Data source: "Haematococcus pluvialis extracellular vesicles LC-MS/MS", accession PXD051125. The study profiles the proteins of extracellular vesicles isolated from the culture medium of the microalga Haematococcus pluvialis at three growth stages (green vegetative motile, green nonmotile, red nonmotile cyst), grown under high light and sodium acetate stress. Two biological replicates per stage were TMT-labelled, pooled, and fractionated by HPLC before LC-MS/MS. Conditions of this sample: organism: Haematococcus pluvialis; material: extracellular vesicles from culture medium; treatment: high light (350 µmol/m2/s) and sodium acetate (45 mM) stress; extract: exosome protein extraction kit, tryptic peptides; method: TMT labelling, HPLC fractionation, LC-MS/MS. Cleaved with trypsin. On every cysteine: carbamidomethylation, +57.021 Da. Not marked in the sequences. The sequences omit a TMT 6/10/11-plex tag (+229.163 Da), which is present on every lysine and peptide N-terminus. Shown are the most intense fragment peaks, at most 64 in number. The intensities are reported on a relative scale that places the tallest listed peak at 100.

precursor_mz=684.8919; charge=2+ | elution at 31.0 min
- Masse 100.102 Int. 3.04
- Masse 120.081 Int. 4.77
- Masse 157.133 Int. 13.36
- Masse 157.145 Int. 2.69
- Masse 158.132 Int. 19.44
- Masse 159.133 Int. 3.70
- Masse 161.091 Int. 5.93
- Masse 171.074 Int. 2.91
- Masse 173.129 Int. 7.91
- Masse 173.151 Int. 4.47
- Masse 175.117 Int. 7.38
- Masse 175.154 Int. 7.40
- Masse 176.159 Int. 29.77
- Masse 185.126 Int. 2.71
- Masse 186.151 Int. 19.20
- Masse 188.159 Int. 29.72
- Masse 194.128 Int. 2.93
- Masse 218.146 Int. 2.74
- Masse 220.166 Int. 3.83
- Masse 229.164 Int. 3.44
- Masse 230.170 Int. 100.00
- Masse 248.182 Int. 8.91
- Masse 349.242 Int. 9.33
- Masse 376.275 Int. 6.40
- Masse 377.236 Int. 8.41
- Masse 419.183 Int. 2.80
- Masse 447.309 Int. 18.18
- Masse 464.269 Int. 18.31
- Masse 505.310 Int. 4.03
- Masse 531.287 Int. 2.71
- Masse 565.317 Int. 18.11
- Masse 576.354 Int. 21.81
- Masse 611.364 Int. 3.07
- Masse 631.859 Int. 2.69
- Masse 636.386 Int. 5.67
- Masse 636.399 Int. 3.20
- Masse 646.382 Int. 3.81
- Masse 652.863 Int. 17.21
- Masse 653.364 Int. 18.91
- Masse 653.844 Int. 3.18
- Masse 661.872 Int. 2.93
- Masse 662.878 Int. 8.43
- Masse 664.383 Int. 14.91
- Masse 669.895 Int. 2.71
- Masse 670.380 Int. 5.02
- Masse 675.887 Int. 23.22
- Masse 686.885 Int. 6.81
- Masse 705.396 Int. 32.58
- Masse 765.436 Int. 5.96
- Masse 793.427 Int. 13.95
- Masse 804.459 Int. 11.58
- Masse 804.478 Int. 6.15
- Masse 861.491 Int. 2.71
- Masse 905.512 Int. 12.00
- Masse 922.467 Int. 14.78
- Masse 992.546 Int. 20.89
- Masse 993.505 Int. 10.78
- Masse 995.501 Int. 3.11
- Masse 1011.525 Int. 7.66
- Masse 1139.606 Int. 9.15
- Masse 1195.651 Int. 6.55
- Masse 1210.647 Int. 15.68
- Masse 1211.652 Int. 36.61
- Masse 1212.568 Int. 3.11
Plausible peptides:
1. FSTVEEAK (0.99)
Modified residues: only the fixed ones | Chemical formula: C56[13C]8H103N11[15N]2O19 | Intensity explained: 51% | Bonds covered: 7 of 7 | Precursor neutral mass: 1367.769 Da
Fragment matches:
* 120.081 = F immonium
* 230.170 = tag ion
* 349.242 = a1
* 376.275 = y1
* 377.236 = b1
* 447.309 = y2
* 464.269 = b2
* 565.317 = b3
* 576.354 = y3
* 636.386 = a4
* 664.383 = b4
* 675.887 = precursor-H2O++
* 705.396 = y4
* 765.436 = a5
* 793.427 = b5
* 804.459 = y5
* 905.512 = y6
* 922.467 = b6
* 992.546 = y7
* 993.505 = b7